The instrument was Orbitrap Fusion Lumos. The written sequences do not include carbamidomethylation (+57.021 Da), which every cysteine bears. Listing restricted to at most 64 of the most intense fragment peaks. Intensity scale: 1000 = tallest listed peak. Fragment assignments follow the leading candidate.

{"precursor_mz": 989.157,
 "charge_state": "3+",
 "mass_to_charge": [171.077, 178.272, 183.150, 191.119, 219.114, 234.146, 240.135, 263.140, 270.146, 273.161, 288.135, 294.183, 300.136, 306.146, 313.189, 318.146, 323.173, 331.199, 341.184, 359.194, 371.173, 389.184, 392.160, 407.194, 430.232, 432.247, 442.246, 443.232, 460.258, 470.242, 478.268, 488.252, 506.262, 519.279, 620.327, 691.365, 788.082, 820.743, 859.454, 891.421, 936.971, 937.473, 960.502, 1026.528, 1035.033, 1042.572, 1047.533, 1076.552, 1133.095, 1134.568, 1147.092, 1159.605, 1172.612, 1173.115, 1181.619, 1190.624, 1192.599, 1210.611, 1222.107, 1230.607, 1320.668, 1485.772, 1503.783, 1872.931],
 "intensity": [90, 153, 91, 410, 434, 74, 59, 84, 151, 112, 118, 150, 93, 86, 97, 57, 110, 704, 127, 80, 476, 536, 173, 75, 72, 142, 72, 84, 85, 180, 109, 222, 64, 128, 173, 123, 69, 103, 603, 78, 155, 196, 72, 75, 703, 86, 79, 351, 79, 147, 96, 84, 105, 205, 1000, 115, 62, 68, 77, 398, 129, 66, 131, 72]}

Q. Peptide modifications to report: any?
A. Yes: phosphorylation on T8.

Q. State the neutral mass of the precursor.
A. Result 2964.449 Da; calc: (m/z − 1.00728) × 3.

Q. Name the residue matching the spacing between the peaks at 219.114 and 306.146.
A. They sit 87.032 apart, and that matches serine (S) (residue mass 87.032).

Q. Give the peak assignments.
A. 234.146 y(2); 331.199 y(3); 432.247 y(4); 519.279 y(5); 620.327 y(6); 691.365 y(7); 859.454 y(9); 430.232 y(9)^2; 960.502 y(10); 1047.533 y(11); 1134.568 y(12); 1320.668 y(14); 1872.931 y(19); 936.971 y(19)^2; 1035.033 y(21)^2; 1230.607 y(24)^2; 219.114 b(2); 306.146 b(3); 407.194 b(4); 506.262 b(5); 313.189 y(3)-H2O; 1026.528 y(21)-NH3^2; 1076.552 y(22)-H3PO4^2; 1133.095 y(23)-H3PO4^2; 1181.619 y(24)-H3PO4^2; 1222.107 y(24)-NH3^2; 288.135 b(3)-H2O; 389.184 b(4)-H2O; 488.252 b(5)-H2O; 191.119 a(2); 478.268 a(5); 240.135 int PAA; 270.146 int TPA; 294.183 int PVP; 341.184 int TPAA; 392.160 int PLT[Phospho]; 937.473 y(19)^2 M+1

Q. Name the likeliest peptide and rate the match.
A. AFSTVPLT[Phospho]PVPRPSDSVSSTPAATSTPSK
P(correct): 99%

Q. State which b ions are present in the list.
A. b2, b3, b4 and b5.